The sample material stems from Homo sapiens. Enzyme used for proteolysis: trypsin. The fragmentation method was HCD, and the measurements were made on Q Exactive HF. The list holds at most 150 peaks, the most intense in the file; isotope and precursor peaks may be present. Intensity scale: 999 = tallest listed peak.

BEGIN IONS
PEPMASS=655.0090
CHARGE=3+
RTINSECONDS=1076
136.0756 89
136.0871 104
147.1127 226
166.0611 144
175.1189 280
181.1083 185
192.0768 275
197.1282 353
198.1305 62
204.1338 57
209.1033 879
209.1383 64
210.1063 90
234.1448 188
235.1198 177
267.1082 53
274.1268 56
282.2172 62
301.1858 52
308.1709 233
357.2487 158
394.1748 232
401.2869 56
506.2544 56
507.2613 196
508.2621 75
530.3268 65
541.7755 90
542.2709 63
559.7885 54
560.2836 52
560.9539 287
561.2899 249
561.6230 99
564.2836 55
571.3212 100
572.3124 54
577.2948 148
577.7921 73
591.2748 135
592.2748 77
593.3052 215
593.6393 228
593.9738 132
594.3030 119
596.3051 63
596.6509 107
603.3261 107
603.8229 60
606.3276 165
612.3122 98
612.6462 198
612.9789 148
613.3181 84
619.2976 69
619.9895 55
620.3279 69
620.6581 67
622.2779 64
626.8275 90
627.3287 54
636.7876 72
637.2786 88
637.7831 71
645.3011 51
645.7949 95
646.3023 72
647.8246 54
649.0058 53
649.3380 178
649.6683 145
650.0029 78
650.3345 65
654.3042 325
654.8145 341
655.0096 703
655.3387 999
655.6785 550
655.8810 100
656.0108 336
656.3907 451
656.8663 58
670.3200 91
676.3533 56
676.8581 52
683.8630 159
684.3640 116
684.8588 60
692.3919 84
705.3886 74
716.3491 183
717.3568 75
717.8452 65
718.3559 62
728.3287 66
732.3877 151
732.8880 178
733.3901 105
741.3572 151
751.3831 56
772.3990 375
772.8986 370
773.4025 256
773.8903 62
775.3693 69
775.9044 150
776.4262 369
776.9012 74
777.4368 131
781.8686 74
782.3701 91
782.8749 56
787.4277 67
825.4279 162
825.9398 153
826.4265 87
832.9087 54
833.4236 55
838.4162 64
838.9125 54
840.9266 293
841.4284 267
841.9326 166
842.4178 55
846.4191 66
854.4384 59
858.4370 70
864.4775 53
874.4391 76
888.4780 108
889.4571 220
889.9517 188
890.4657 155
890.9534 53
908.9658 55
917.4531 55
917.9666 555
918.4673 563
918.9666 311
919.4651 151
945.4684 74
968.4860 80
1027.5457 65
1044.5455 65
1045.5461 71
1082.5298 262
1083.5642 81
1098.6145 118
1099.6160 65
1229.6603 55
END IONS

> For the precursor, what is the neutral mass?
1962.005 Da, which is the difference m/z − 1.00728 multiplied by 3.

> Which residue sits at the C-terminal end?
R, arginine.

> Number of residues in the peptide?
Length: 16 residues.

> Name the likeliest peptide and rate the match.
KGPHC(+57.02)ERPLTQEELLR
Reliability: confident

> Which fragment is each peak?
* 175.1189 = y1
* 401.2869 = y3
* 530.3268 = y4
* 787.4277 = y6
* 888.4780 = y7
* 1098.6145 = y9
* 692.3919 = y11++
* 772.3990 = y12++
* 840.9266 = y13++
* 560.9539 = y13+++
* 889.4571 = y14++
* 593.3052 = y14+++
* 917.9666 = y15++
* 612.3122 = y15+++
* 781.8686 = b13++
* 838.4162 = b14++
* 683.8630 = y11-NH3++
* 908.9658 = y15-H2O++
* 649.0058 = precursor-H2O+++
* 649.3380 = precursor-NH3+++
* 655.0096 = precursor+++
* 561.2899 = y13+++ iso1
* 561.6230 = y13+++ iso2
* 593.6393 = y14+++ iso1
* 593.9738 = y14+++ iso2
* 594.3030 = y14+++ iso3
* 612.6462 = y15+++ iso1
* 612.9789 = y15+++ iso2
* 613.3181 = y15+++ iso3
* 649.6683 = precursor-NH3+++ iso1
* 650.0029 = precursor-NH3+++ iso2
* 650.3345 = precursor-NH3+++ iso3
* 655.3387 = precursor+++ iso1
* 655.6785 = precursor+++ iso2
* 656.0108 = precursor+++ iso3
* 684.3640 = y11-NH3++ iso1
* 772.8986 = y12++ iso1
* 773.4025 = y12++ iso2
* 782.3701 = b13++ iso1
* 782.8749 = b13++ iso2
* 838.9125 = b14++ iso1
* 841.4284 = y13++ iso1
* 841.9326 = y13++ iso2
* 889.9517 = y14++ iso1
* 918.4673 = y15++ iso1
* 918.9666 = y15++ iso2
* 919.4651 = y15++ iso3
* 1099.6160 = y9 iso1